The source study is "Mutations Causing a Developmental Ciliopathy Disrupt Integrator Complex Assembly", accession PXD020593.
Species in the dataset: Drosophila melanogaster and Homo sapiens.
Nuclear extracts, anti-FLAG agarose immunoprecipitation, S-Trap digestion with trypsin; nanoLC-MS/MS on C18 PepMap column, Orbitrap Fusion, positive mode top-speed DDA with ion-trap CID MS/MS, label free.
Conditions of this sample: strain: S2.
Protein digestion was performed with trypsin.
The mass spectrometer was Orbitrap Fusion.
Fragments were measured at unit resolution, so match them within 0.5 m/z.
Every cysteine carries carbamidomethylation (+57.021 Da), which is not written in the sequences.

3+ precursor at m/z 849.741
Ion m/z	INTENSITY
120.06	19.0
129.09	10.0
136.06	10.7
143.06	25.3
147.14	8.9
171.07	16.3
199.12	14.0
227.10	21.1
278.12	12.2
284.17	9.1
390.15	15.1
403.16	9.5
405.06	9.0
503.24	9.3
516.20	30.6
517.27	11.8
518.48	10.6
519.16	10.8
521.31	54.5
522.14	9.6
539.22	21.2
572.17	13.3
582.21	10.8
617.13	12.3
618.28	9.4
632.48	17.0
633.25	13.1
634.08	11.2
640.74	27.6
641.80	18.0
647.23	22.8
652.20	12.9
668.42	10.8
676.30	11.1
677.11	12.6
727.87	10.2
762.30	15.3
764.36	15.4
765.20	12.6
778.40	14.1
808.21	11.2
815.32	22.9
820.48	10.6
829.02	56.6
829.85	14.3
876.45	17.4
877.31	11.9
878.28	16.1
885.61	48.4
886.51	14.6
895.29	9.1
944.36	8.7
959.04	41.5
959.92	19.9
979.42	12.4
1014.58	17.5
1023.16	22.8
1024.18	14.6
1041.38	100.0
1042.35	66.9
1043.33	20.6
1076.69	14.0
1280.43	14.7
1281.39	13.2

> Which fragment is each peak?
| m/z | ion |
|---|---|
| 1041.38 | y(8) |
| 1042.35 | y(8) iso1 |
| 521.31 | y(8) 2+ or y(4)-H2O |
| 516.20 | b(4) |
| 640.74 | b(10) 2+ |
| 815.32 | y(6) |
| 647.23 | b(5) |
| 539.22 | y(4) |
| 120.06 | F immonium |
| 876.45 | b(7) |
| 762.30 | b(6) |
| 1280.43 | b(10) |
| 1281.39 | b(10) iso1 |
| 652.20 | y(5) |
| 278.12 | y(2) |
| 877.31 | b(7) iso1 |
| 517.27 | b(4) iso1 |
| 136.06 | Y immonium |
| 403.16 | b(3) |
| 147.14 | y(1) |
| 944.36 | y(7) |

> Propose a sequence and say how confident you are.
RVFIMDNCEDLIPEYLNFMK
Match probability: 0.99

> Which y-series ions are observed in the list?
y1, y2, y4, y5, y6, y7 and y8.